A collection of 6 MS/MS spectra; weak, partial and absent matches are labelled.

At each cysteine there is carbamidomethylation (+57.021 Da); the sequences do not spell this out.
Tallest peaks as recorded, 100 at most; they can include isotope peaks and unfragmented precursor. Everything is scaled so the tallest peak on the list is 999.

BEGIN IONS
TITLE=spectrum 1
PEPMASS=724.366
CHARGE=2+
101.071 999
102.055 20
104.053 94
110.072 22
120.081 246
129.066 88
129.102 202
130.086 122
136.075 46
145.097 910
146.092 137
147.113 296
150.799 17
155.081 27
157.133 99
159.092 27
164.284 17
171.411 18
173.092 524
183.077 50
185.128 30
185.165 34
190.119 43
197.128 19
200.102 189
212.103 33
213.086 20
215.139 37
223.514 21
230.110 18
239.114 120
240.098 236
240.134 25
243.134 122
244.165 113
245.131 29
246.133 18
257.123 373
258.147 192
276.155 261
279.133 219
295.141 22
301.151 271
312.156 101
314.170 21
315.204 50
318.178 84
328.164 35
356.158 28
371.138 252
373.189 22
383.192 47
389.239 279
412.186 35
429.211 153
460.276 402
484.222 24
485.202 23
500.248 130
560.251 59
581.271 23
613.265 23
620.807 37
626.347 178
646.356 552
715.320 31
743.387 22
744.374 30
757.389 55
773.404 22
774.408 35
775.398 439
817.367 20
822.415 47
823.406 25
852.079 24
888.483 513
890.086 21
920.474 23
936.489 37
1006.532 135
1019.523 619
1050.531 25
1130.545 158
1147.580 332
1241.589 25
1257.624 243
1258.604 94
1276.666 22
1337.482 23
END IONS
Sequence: TAQQMLEWALEK - confident
Modifications: none; Elemental formula: C64H102N16O20S; From protein: Adenosine 5'-phosphosulfate reductase (NVIE_012560, A0A060HFV9); Order not fixed by the main ion series: T1-A2
Fragment assignments: 101.071 is imm(Q); 102.055 is imm(E); 104.053 is imm(M); 129.102 is y1-H2O; 130.086 is y1-NH3; 145.097 is a2; 147.113 is y1; 155.081 is b2-H2O; 157.133 is int AL-CO; 159.092 is imm(W); 173.092 is b2; 185.128 is int AL; 200.102 is int AQ; 215.139 is int LE-CO; 243.134 is int LE; 245.131 is int ML; 257.123 is int QQ; 258.147 is y2-H2O; 276.155 is y2; 301.151 is b3; 314.170 is int ALE; 328.164 is int AQQ; 373.189 is int QML; 389.239 is y3; 412.186 is b4-NH3; 429.211 is b4; 460.276 is y4; 500.248 is int LEWA; 560.251 is b5; 646.356 is y5; 757.389 is y6-H2O; 775.398 is y6; 888.483 is y7; 1019.523 is y8; 1130.545 is y9-NH3; 1147.580 is y9; 1257.624 is y10-H2O; 1258.604 is y10-NH3

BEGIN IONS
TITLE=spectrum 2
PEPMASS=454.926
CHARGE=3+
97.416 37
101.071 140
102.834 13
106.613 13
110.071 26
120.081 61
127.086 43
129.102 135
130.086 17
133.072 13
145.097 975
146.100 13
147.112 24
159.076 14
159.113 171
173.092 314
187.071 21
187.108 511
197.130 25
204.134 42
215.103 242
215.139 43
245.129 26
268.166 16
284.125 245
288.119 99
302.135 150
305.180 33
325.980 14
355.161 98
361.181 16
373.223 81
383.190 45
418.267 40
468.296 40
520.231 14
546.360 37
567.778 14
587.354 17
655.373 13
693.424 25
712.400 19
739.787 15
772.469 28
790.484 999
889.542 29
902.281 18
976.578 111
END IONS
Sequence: TADVSVPFKLTGK - confident
Modifications: none; Elemental formula: C62H103N15O19; From protein: CARDB domain-containing protein (NVIE_028570, A0A060HUM0); Order not fixed by the main ion series: T1-A2
Fragment assignments: 120.081 is imm(F); 129.102 is y1-H2O; 130.086 is y1-NH3; 145.097 is a2; 146.100 is a2+i; 147.112 is y1; 159.076 is int TG; 173.092 is b2; 187.071 is int AD; 187.108 is y2-NH3; 197.130 is int VP; 204.134 is y2; 215.103 is int DV; 215.139 is int LT; 245.129 is int PF; 284.125 is int DVS-H2O; 288.119 is b3; 302.135 is int DVS; 305.180 is y3; 373.223 is int PFK; 418.267 is y4; 546.360 is y5; 587.354 is int PFKLT; 693.424 is y6; 772.469 is y7-H2O; 790.484 is y7; 889.542 is y8; 976.578 is y9

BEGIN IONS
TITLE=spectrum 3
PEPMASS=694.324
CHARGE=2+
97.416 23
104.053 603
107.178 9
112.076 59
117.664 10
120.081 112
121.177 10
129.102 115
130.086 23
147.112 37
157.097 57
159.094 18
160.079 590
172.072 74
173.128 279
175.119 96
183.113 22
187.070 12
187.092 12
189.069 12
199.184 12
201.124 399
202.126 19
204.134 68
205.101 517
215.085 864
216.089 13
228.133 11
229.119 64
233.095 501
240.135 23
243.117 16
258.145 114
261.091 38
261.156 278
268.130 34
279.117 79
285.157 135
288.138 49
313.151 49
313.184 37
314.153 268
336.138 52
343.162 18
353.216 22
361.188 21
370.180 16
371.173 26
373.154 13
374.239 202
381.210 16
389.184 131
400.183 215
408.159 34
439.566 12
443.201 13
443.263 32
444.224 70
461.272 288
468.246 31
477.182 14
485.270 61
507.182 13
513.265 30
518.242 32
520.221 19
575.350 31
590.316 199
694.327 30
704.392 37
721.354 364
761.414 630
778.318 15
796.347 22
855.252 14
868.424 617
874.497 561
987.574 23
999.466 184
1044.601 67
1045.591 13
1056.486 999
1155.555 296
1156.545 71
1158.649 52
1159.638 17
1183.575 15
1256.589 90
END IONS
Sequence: MTVGMFMESLGGK - confident
Modifications: none; Elemental formula: C59H98N14O18S3; From protein: DNA-directed RNA polymerase subunit beta (rpoB, A0A060HG39); Order not fixed by the main ion series: none
Fragment assignments: 104.053 is imm(M); 120.081 is imm(F); 129.102 is y1-H2O; 130.086 is y1-NH3; 147.112 is y1; 157.097 is int VG; 173.128 is int TV-CO; 183.113 is int TV-H2O; 189.069 is int GM; 201.124 is int TV; 202.126 is int TV+i; 204.134 is y2; 205.101 is a2; 215.085 is b2-H2O; 216.089 is b2-H2O+i; 228.133 is int LGG; 233.095 is b2; 240.135 is int TVG-H2O; 258.145 is int TVG; 261.091 is int ME; 261.156 is y3; 279.117 is int MF; 288.138 is int VGM; 314.153 is b3-H2O; 336.138 is int GMF; 361.188 is a4; 371.173 is b4-H2O; 374.239 is y4; 389.184 is b4; 408.159 is int FME; 443.263 is y5-H2O; 461.272 is y5; 520.221 is b5; 590.316 is y6; 694.327 is precursor^2; 721.354 is y7; 868.424 is y8; 999.466 is y9; 1056.486 is y10; 1155.555 is y11; 1256.589 is y12

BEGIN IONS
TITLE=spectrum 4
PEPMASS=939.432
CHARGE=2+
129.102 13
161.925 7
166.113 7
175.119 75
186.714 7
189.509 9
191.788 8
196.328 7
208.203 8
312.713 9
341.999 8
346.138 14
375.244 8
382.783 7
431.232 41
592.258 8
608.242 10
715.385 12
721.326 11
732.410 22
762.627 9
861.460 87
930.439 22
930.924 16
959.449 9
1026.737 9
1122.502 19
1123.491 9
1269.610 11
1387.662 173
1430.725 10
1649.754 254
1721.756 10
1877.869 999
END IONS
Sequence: LDFDTFYDESGSIGRR - probable
Modifications: none; Elemental formula: C82H120N22O29; From protein: glycine--tRNA ligase (glyS, A0A060HNI3); Order not fixed by the main ion series: L1-D2, F3-D4, F6-D8, S10-R15
Fragment assignments: 175.119 is y1; 431.232 is y8^2; 592.258 is b5; 715.385 is y7-NH3; 721.326 is b6-H2O; 732.410 is y7; 861.460 is y8; 930.439 is precursor-H2O^2; 930.924 is precursor-NH3^2; 959.449 is y9-NH3; 1387.662 is y12; 1649.754 is y14; 1877.869 is precursor

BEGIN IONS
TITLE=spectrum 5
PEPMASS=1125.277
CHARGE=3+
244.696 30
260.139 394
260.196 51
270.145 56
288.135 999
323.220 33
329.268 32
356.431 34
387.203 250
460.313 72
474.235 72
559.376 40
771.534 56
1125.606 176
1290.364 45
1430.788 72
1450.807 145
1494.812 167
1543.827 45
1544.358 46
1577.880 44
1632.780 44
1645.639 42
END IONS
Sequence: TWVSPTEIVKELVENAFDEDATKVLVTVLK - probable
Modifications: none; Elemental formula: C154H249N35O49; From protein: Uncharacterized protein (NVIE_005330, A0A060HDC1); Order not fixed by the main ion series: T1-W2, P5-A16, F17-K23, V24-V26, T27-V28, L29-K30
Fragment assignments: 260.139 is a2; 260.196 is y2; 288.135 is b2; 387.203 is b3; 460.313 is y4; 474.235 is b4; 771.534 is y7; 1450.807 is y26^2; 1577.880 is y14

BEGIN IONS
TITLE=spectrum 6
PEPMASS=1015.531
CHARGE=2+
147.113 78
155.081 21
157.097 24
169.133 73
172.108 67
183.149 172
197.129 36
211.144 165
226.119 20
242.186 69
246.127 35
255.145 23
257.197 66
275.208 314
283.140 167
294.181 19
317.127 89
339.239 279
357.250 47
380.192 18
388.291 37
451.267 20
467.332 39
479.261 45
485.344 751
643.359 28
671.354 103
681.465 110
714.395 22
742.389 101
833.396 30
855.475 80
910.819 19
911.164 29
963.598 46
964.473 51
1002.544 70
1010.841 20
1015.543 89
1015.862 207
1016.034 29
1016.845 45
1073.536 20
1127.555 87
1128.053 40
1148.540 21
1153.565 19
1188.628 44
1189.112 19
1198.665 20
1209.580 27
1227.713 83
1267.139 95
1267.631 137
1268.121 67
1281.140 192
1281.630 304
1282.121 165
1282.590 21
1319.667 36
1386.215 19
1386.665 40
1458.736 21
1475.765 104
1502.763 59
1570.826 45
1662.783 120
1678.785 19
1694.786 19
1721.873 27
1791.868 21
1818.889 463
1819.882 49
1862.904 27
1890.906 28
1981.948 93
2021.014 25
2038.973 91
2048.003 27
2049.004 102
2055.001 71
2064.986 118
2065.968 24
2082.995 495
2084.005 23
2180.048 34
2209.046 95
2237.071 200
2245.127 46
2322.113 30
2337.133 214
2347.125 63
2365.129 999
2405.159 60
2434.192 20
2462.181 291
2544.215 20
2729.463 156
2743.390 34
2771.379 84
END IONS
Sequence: RDQAVFDPTVQELLEAAK - possible
Fragment assignments: 147.113 is y1; 1198.665 is y11; 1386.665 is b12

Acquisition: The sample derives from Nitrososphaera viennensis EN76. Biomass filtered, bead-beating lysis, TRIzol protein extraction, methanol/acetone wash, in-solution Lys-C/trypsin digestion, desalting; 0.5 µg peptides on EASY-Spray C18, label-free DDA HCD on Q Exactive Plus. Digestion enzyme: trypsin. Instrument | Q Exactive Plus. Fragment m/z values are singly charged equivalents where a charge could be assigned, and as recorded otherwise.